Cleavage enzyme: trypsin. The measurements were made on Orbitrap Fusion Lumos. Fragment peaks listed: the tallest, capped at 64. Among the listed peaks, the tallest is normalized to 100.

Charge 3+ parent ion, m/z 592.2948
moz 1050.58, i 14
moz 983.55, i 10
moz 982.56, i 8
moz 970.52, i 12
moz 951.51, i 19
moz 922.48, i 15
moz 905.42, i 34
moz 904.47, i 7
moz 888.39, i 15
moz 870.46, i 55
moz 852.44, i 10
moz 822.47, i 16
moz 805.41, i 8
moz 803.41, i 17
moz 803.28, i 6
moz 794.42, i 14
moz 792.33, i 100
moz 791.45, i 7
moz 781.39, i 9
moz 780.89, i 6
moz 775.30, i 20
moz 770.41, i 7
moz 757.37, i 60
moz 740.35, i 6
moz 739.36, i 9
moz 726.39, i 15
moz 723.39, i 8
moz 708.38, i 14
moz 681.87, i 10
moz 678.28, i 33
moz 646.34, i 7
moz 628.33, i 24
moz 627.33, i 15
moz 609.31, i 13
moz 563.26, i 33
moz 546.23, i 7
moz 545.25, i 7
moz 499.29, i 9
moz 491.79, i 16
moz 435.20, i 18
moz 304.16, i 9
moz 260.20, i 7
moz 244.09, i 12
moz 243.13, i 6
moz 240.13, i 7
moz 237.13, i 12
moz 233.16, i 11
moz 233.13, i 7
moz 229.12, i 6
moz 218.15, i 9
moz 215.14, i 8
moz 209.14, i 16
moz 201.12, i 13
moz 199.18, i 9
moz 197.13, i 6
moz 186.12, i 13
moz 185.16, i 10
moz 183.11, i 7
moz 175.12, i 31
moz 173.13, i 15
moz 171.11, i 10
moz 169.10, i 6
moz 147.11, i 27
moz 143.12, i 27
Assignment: KQELEELLNDQMER (prob. 0.99)
Modifications: none
Elemental formula: C73H123N21O28S
Calculated monoisotopic mass: 1773.8567 Da
Explained intensity: 52%
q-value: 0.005
Observed mass: 1773.863 Da
Residues whose order the peaks leave open: K1-L4
Interpreted peaks:
* 175.12 = y1
* 215.14 = int. EL-CO
* 240.13 = b2-NH3
* 243.13 = int. EL
* 244.09 = int. DQ
* 304.16 = y2
* 435.20 = y3
* 499.29 = b4
* 545.25 = y4-H2O
* 546.23 = y4-NH3
* 563.26 = y4
* 628.33 = b5
* 678.28 = y5
* 739.36 = b6-H2O
* 740.35 = b6-NH3
* 757.37 = b6
* 775.30 = y6-NH3
* 792.33 = y6
* 852.44 = b7-H2O
* 870.46 = b7
* 888.39 = y7-NH3
* 905.42 = y7
* 983.55 = b8